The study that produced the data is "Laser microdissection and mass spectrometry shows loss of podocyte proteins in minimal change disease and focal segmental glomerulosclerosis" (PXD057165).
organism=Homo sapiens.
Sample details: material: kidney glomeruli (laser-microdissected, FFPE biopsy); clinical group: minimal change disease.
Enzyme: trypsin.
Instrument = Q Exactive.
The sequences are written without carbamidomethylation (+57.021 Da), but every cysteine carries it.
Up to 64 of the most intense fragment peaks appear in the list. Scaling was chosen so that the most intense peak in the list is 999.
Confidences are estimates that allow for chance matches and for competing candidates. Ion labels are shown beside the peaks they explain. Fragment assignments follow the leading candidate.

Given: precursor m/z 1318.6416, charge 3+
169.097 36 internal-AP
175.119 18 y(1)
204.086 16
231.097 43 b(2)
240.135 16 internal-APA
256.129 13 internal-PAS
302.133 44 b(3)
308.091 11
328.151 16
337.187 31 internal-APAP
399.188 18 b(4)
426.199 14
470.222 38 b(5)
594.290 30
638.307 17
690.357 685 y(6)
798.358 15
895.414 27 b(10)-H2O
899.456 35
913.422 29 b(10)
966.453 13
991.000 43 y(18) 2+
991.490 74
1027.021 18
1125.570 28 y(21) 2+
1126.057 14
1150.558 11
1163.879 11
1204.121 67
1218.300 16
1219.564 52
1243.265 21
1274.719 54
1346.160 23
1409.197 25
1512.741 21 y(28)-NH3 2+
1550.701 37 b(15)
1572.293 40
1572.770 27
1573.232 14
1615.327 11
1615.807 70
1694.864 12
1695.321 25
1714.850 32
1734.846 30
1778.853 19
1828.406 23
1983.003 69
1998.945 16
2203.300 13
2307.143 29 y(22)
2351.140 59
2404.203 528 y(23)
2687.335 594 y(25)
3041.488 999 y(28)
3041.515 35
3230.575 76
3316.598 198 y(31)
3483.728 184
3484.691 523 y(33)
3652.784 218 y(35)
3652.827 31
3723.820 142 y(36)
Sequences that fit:
1. TEAPAPASSTPQEPWPGPTAPSPTSRPPWAVDPAFAER 90%
Molecular formula: C178H261N47O56 | Theoretical neutral mass: 3952.9020 Da | Precursor error: +0.2 ppm | Explained intensity: 76% | Protein: PDZ and LIM domain protein 7 (PDLIM7, Q9NR12) | Location: 196-233 | Protein's organism: Homo sapiens | Precursor neutral mass: 3952.903 Da